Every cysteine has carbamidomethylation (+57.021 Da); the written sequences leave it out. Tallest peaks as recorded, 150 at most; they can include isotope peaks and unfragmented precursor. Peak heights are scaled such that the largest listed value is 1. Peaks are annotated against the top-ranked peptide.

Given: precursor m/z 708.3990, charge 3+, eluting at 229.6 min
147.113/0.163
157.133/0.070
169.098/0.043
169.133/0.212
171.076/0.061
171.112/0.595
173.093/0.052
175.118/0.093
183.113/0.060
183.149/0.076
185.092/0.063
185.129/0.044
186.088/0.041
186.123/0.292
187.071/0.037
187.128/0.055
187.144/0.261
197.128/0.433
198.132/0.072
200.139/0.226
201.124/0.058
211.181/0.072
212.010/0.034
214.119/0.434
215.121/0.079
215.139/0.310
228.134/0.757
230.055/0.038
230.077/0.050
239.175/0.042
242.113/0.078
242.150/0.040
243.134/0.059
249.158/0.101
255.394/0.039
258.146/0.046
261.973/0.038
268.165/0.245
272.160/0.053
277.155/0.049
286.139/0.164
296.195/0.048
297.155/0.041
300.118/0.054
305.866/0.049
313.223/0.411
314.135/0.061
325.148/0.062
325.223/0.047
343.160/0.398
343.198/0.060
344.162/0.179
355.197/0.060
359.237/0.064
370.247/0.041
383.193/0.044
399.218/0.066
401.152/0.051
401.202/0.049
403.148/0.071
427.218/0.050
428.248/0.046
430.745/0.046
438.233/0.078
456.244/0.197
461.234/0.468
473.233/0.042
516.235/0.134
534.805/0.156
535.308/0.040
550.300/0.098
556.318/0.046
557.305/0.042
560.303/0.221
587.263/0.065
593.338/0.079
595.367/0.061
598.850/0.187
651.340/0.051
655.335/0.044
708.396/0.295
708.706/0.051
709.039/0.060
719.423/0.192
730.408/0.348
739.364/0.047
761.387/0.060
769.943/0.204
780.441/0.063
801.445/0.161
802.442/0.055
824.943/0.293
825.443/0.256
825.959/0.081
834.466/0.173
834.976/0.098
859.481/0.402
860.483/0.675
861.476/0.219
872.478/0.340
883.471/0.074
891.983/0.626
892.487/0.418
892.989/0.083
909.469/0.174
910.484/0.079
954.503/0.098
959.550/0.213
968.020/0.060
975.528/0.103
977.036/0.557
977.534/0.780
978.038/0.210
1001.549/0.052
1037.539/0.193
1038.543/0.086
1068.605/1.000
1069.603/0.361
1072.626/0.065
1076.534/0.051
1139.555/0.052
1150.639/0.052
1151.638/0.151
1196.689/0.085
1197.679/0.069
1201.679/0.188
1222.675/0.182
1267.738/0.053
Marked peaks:
mz,ion
147.113,y1 +K
461.234,y4 +GQE
560.303,y5 +V
730.408,y7 +GL
801.445,y8 +A
872.478,y9 +A
1068.605,y11 +PV
534.805,y11++
1196.689,y12 +K
598.850,y12++
1267.738,y13 +A
719.423,y15++ +GL
769.943,y16++ +T
834.466,y17++ +E
891.983,y18++ +D
977.036,y20++ +GL
171.112,b2 +GL
228.134,b3 +G
456.244,b5 +LD
860.483,b19++
258.146,y2-H2O
825.959,y17-NH3++
883.471,y18-NH3++
968.020,y20-H2O++
438.233,b5-H2O
909.469,b10-H2O
200.139,a3
428.248,a5
708.396,parent+++
157.133,int. LA-CO
169.133,int. PV-CO
185.129,int. LA
186.088,int. GQ
197.128,int. PV
242.150,int. GLA
268.165,int. PVA
272.160,int. TGL
286.139,int. GLD
313.223,int. LAK
325.223,int. KPV
343.198,int. TGLA
370.247,int. GLAK
401.202,int. ETGL
403.148,int. DETG
198.132,int. PV isotope
535.308,y11++ isotope
802.442,y8 isotope
892.487,y18++ isotope
892.989,y18++ 2nd isotope
977.534,y20++ isotope
978.038,y20++ 2nd isotope
1069.603,y11 isotope
Sequence: GLGLDETGLAKPVAAGLVGQEK (90%)
PTMs: none | Formula: C93H159N25O31 | Theoretical neutral mass: 2122.1634 Da | Precursor mass error: +5.5 ppm | Share of listed intensity explained: 61% | Order not shown by the fragments: G1-L2, G8-L9, P12-V13, G16-L17, Q20-E21

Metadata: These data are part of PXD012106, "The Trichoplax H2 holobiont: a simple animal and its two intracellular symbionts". Sample origin: Trichoplax sp. H2. Sample details: material: whole animals. Peptides were produced with trypsin as the protease. Acquisition details: instrument Q Exactive, fragmentation HCD.